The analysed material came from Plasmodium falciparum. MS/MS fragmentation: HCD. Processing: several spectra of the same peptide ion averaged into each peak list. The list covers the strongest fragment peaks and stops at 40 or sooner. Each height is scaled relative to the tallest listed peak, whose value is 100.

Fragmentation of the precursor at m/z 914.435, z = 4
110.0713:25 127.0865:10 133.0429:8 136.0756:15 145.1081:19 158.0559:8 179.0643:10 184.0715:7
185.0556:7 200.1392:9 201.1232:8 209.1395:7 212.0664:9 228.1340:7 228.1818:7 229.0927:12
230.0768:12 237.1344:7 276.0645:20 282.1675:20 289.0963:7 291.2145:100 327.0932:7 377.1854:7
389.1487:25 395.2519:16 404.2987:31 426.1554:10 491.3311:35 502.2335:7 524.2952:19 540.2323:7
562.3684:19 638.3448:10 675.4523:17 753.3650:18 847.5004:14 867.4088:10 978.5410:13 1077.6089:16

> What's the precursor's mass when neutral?
Computed: 3653.711 Da. Method: (m/z − 1.00728) × 4.

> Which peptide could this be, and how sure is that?
[iTRAQ4plex]-HLENDNNDDNNIC[Carbamidomethyl]DILC[Carbamidomethyl]QHVVMGDLASIK[iTRAQ4plex], high

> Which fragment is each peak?
291.2145 → y1
491.3311 → y3
404.2987 → y2
110.0713 → imm. H
389.1487 → IC[Carbamidomethyl]D internal
276.0645 → C[Carbamidomethyl]D internal
282.1675 → b1
562.3684 → y4
524.2952 → b3
145.1081 → cleaved tag
753.3650 → b5
675.4523 → y5
1077.6089 → y9
395.2519 → b2
847.5004 → y7
978.5410 → y8
230.0768 → ND internal
229.0927 → NN internal
867.4088 → b6
426.1554 → C[Carbamidomethyl]QH internal
200.1392 → NI-CO internal
133.0429 → imm. C(cam)
201.1232 → SI internal
237.1344 → HV internal
209.1395 → HV-CO internal
289.0963 → C[Carbamidomethyl]Q internal
502.2335 → IC[Carbamidomethyl]DI internal
540.2323 → b8-NH3²⁺
228.1340 → NI internal
377.1854 → b5²⁺

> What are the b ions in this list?
b1, b2, b3, b5 and b6.

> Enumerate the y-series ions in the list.
y1, y2, y3, y4, y5, y7, y8 and y9.